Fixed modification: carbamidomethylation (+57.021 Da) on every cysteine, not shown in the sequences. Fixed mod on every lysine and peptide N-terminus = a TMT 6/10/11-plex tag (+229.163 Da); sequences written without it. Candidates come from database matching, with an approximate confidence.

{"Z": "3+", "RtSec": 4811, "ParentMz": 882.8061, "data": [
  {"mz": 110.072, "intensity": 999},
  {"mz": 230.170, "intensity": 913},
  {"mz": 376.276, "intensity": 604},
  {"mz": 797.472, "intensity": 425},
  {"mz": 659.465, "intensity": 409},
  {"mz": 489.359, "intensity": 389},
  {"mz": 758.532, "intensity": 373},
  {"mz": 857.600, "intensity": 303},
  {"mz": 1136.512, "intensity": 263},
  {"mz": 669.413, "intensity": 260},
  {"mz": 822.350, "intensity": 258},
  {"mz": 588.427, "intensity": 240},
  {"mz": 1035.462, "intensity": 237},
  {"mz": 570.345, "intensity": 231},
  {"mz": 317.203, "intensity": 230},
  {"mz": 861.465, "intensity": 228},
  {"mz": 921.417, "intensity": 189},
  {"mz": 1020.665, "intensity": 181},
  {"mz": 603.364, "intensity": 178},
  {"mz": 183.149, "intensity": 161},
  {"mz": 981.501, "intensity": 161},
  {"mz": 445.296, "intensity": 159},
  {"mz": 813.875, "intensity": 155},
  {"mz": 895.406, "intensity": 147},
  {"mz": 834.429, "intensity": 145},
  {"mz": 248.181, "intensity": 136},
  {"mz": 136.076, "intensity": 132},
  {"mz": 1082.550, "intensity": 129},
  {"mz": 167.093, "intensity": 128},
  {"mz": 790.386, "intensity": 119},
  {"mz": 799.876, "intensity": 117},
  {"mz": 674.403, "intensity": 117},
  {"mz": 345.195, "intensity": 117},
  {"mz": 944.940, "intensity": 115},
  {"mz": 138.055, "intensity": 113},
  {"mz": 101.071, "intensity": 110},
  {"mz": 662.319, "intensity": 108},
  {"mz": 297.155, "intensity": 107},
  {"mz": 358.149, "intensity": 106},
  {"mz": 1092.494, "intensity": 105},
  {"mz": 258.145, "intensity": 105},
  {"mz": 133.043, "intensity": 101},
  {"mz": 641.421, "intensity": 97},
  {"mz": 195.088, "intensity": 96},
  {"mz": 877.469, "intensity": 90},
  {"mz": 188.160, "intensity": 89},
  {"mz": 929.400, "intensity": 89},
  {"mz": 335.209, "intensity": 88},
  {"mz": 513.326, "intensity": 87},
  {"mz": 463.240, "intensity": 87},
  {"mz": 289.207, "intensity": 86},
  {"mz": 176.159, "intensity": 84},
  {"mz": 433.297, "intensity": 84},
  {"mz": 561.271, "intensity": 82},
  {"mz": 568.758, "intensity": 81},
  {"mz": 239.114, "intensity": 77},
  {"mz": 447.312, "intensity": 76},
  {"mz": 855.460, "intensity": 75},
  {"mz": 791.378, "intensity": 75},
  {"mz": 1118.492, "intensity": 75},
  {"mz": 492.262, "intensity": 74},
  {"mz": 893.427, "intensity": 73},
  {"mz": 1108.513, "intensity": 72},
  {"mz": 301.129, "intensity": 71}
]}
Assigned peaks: 376.276 = y1, 489.359 = y2, 588.427 = y3, 659.465 = y4, 758.532 = y5, 857.600 = y6, 1020.665 = y7, 345.195 = b1, 561.271 = b3, 662.319 = b4, 822.350 = b5, 921.417 = b6, 1035.462 = b7, 1136.512 = b8, 813.875 = b13 2+, 895.406 = b14 2+, 944.940 = b15 2+, 797.472 = y13-H2O 2+, 1118.492 = b8-H2O, 317.203 = a1, 893.427 = a6, 1108.513 = a8, 167.093 = internal-GH-CO, 195.088 = internal-GH, 297.155 = internal-PAQ, 301.129 = internal-HY, 358.149 = internal-GHY, 101.071 = Imm-Q, 110.072 = Imm-H, 133.043 = Imm-C(cam), 136.076 = Imm-Y, 230.170 = whole tag
Candidate sequences:
* DESTCVNTPAQGHYVVAVIK (almost certain, 99%)
Matched intensity: 67% | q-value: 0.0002 | Measured neutral mass: 2645.396 Da

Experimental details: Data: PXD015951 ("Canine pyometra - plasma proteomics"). Organism(s): Canis lupus familiaris. Recorded for this sample: material: blood plasma. The protease here was trypsin. Acquired on Q Exactive Plus.